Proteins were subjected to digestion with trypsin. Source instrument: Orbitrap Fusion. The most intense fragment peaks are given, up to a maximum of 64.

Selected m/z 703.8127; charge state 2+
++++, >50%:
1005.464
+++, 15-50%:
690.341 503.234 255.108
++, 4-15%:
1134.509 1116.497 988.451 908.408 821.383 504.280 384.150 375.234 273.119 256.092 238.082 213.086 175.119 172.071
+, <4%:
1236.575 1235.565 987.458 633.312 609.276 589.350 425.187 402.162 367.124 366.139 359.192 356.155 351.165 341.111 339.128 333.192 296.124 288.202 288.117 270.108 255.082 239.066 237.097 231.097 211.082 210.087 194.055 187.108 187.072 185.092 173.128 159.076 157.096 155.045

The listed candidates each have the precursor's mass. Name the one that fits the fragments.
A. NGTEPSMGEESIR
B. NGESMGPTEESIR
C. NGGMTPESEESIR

Option A, NGTEPSMGEESIR. The b and y ions that match come to 14 for A, 7 for B and 7 for C.

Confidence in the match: confident
Marked peaks: {"155.045": "b2-NH3", "157.096": "int PS-CO", "159.076": "int GT", "172.071": "b2", "175.119": "y1", "185.092": "int PS", "187.072": "int GE", "213.086": "int TE-H2O", "231.097": "int TE", "255.108": "b3-H2O", "256.092": "b3-NH3", "270.108": "int GTE-H2O", "273.119": "b3", "288.117": "int GTE", "288.202": "y2", "375.234": "y3", "384.150": "b4-H2O", "402.162": "b4", "503.234": "y9(2+)", "504.280": "y4", "609.276": "y11-H2O(2+)", "690.341": "y6", "821.383": "y7", "908.408": "y8", "987.458": "y9-H2O", "1005.464": "y9", "1116.497": "y10-H2O", "1134.509": "y10", "1235.565": "y11", "1236.575": "y11 iso1"}